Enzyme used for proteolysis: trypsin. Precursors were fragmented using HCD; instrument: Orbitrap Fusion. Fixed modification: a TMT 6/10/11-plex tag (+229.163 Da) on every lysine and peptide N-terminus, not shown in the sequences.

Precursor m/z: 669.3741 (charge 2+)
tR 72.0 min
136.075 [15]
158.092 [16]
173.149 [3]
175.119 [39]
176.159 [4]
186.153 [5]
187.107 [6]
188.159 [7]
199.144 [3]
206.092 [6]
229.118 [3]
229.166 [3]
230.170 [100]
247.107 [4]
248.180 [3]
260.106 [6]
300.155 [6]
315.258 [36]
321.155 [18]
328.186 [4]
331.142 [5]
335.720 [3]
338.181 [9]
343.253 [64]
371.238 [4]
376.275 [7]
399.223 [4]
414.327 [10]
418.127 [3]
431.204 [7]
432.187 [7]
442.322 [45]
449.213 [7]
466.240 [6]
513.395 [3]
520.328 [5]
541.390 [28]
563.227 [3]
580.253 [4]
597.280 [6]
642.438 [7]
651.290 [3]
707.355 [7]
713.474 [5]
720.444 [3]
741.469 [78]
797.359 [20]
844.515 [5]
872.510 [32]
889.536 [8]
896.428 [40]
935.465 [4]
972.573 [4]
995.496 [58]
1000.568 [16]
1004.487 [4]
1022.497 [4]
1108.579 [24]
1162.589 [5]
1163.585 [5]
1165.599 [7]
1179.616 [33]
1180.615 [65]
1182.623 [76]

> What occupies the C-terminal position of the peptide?
Residue: arginine (R).

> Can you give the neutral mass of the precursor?
1336.734 Da, calculated as (m/z − 1.00728) × 2.

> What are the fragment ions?
mz,ion
175.119,y(1)
338.181,y(2)
466.240,y(3)
597.280,y(4)
797.359,y(6)
896.428,y(7)
995.496,y(8)
343.253,b(1)
442.322,b(2)
541.390,b(3)
741.469,b(5)
872.510,b(6)
1000.568,b(7)
158.092,y(1)-NH3
321.155,y(2)-NH3
449.213,y(3)-NH3
580.253,y(4)-NH3
651.290,y(5)-NH3
315.258,a(1)
414.327,a(2)
513.395,a(3)
713.474,a(5)
844.515,a(6)
972.573,a(7)
199.144,internal VV
229.118,internal VE
260.106,internal MQ
300.155,internal VEA
328.186,internal VVE
331.142,internal AMQ
399.223,internal VVEA
136.075,imm Y
230.170,intact tag

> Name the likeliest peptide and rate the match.
* LVVEAMQYR, 99%

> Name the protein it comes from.
Cytochrome P450 9b2 (Cyp9b2, Q9V4I1), residues 256 to 264.